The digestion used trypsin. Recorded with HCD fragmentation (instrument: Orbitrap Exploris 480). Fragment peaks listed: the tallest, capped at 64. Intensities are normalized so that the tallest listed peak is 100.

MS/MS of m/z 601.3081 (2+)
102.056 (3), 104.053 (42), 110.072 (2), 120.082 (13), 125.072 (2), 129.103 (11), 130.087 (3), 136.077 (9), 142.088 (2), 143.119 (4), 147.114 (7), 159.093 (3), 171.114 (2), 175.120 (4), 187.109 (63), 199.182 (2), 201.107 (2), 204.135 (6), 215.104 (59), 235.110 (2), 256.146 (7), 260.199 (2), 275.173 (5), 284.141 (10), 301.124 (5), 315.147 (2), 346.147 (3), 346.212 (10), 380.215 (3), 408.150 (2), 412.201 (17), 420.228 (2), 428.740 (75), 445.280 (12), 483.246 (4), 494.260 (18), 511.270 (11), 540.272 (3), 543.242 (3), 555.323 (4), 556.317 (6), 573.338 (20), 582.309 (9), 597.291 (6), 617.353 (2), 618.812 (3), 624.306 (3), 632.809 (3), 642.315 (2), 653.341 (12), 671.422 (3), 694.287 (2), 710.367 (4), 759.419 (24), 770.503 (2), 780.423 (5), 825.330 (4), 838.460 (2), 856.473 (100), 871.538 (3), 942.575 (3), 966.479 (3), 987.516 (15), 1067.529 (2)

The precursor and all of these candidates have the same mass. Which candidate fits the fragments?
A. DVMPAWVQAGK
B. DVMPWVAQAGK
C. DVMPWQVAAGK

It is C, DVMPWQVAAGK. The counts of b and y ions that match are 11 for A, 12 for B and 14 for C.

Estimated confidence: confident, 99%
Peak identities: 856.473 y8; 428.740 y8++; 187.109 a2; 215.104 b2; 104.053 imm(M); 759.419 y7; 573.338 y6; 494.260 y9++; 412.201 int. PWQ; 987.516 y9; 445.280 y5; 653.341 int. PWQVAA; 511.270 int. PWQV; 129.103 y1-H2O; 284.141 int. PW; 346.212 y4; 582.309 int. PWQVA; 147.114 y1; 256.146 int. PW-CO; 556.317 y6-NH3; 204.135 y2; 275.173 y3; 143.119 int. VA-CO; 346.147 b3; 130.087 y1-NH3; 543.242 int. MPWQ; 380.215 y7++; 159.093 imm(W); 420.228 y8-NH3++; 315.147 int. WQ; 171.114 int. VA